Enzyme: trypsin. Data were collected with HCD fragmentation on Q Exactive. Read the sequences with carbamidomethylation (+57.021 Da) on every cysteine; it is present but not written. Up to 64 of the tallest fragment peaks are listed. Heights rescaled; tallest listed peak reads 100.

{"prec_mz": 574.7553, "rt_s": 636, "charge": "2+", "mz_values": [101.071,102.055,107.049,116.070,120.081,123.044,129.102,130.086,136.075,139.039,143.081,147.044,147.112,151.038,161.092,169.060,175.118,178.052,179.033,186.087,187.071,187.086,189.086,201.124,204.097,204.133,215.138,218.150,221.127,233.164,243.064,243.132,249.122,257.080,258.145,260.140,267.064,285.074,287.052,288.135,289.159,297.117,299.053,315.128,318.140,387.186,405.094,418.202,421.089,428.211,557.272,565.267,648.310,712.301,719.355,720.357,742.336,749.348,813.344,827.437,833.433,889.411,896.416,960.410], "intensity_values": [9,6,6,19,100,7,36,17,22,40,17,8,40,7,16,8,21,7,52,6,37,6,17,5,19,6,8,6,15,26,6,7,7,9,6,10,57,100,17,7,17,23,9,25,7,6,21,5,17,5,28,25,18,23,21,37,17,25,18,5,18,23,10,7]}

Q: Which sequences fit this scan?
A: STFTM[+15.9949]FENR
Match probability: 0.99

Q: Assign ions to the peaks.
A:
imm F: 120.081
y(6)-CH4SO: 749.348
y(4): 565.267
y(5): 712.301
y(1): 175.118
y(6): 813.344
y(2): 289.159
b(2): 189.086
a(2): 161.092
y(7)-CH4SO: 896.416
b(3)-H2O: 318.140
y(7): 960.410
imm E: 102.055
y(3): 418.202

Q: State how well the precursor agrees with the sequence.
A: Calculated m/z 574.7557 implies an error of -0.7 ppm.